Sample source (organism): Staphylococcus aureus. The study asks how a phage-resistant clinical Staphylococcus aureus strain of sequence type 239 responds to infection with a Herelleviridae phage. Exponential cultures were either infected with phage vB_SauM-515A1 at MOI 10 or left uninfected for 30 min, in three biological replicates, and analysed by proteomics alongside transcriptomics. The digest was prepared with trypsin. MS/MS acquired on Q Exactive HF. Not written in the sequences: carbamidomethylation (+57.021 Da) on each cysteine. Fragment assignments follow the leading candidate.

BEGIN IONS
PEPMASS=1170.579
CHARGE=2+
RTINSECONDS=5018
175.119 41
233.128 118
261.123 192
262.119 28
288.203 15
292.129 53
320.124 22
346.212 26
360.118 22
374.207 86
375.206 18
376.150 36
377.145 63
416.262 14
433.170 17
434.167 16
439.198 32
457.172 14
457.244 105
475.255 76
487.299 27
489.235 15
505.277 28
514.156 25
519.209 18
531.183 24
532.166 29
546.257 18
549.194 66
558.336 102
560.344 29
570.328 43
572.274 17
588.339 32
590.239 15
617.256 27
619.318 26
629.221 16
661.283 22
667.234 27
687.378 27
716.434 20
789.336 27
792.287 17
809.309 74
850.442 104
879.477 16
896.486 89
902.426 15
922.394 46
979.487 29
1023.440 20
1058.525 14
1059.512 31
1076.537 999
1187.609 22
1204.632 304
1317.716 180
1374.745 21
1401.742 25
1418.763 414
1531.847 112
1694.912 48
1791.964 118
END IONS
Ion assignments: {"175.119": "y1", "233.128": "internal PY-CO", "261.123": "internal PY", "262.119": "internal FN", "288.203": "y2", "292.129": "a3", "320.124": "b3", "374.207": "internal PYI", "376.150": "internal DPY", "377.145": "internal DFN", "416.262": "y3", "434.167": "b4", "475.255": "internal PYIT", "487.299": "y4", "489.235": "internal DPYI", "519.209": "internal PEYE", "531.183": "b5-H2O", "532.166": "b5-NH3", "549.194": "b5", "558.336": "y5", "588.339": "internal PYITL", "629.221": "b6-NH3", "661.283": "internal PEYEAA", "687.378": "y6", "716.434": "internal PYITLK", "792.287": "b7-NH3", "809.309": "b7", "850.442": "y7", "896.486": "y15^2+", "922.394": "b8", "979.487": "y8", "1023.440": "b9", "1058.525": "y9-H2O", "1059.512": "y9-NH3", "1076.537": "y9", "1187.609": "y10-NH3", "1204.632": "y10", "1317.716": "y11", "1401.742": "y12-NH3", "1418.763": "y12", "1531.847": "y13", "1694.912": "y14", "1791.964": "y15"}
Best candidate: GDFNDPYITLKPEYEAAQIR (confidence 99%)
Modified residues: none
Formula: C106H158N26O34
Share of listed intensity explained: 87%
Bonds covered: 17 of 19
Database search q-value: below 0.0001
Precursor neutral mass: 2339.143 Da
Order not fixed by the main ion series: G1-F3